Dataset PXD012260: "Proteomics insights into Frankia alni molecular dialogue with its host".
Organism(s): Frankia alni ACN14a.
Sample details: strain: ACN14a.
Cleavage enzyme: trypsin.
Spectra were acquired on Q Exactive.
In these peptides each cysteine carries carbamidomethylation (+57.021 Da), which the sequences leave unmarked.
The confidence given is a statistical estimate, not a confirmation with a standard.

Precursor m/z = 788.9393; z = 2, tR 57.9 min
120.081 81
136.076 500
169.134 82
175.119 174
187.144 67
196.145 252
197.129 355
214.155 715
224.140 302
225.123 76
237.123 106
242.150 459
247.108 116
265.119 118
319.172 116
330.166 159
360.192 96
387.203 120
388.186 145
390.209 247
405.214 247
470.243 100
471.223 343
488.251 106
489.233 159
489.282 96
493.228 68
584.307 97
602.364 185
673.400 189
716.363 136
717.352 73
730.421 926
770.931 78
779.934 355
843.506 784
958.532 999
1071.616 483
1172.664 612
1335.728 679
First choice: QLYTLDLGALVAGSR
Confidence in the match: 0.99
Modified residues: none
Theoretical neutral mass: 1575.8621 Da
Error: +1.3 ppm
Intensity explained: 86%
Protein's organism: Frankia alni
Precursor neutral mass: 1575.864 Da
Order not shown by the fragments: Q1-L2, G13-S14
Assignments:
mz,ion
175.119,y1
319.172,y3
390.209,y4
489.282,y5
602.364,y6
673.400,y7
730.421,y8
843.506,y9
958.532,y10
1071.616,y11
1172.664,y12
1335.728,y13
242.150,b2
405.214,b3
224.140,b2-H2O
225.123,b2-NH3
387.203,b3-H2O
388.186,b3-NH3
488.251,b4-H2O
489.233,b4-NH3
716.363,b6-H2O
717.352,b6-NH3
214.155,a2
779.934,p-H2O^2
237.123,internal YT-CO
247.108,internal YT-H2O
265.119,internal YT
330.166,internal TLD
493.228,internal YTLD
136.076,Imm-Y